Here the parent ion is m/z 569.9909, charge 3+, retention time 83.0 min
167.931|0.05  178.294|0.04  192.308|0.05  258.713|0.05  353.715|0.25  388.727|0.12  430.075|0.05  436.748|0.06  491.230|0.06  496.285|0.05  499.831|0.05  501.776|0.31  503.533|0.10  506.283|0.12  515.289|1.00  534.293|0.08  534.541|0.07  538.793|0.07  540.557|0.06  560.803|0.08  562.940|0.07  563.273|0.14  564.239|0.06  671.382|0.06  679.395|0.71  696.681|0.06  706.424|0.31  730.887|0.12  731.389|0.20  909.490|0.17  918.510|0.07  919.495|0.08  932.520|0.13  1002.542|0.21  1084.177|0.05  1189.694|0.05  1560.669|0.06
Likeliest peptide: LHALLMPPEPIIINH, probability 90%
Mods: none; Elemental formula: C80H130N20O19S; Theoretical neutral mass: 1706.9542 Da; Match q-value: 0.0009; Taxon: Mus musculus; Neutral mass: 1706.951 Da; Termini: one end was not made by the enzyme
Explained peaks: 515.289 y9²⁺, 679.395 b6, 501.776 b9²⁺, 706.424 y6, 353.715 y6²⁺, 1002.542 b9, 932.520 y8, 388.727 b7²⁺, 506.283 y9-H2O²⁺, 534.293 PPEPI internal, 496.285 y4

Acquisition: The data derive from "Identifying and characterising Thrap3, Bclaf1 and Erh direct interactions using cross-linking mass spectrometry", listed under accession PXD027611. Sample organism: Mus musculus. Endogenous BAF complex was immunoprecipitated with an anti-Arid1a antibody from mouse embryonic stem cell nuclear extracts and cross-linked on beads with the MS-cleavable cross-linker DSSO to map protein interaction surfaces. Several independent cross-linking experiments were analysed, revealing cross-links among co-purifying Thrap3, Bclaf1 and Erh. Sample details: strain: mouse embryonic stem cells; material: nuclear extract; treatment: DSSO cross-linking; extract: anti-ARID1A immunoprecipitation, high-pH reversed-phase fractionated. Protein cleavage by trypsin. Instrument used: Orbitrap Fusion Lumos. Fragmentation used: CID.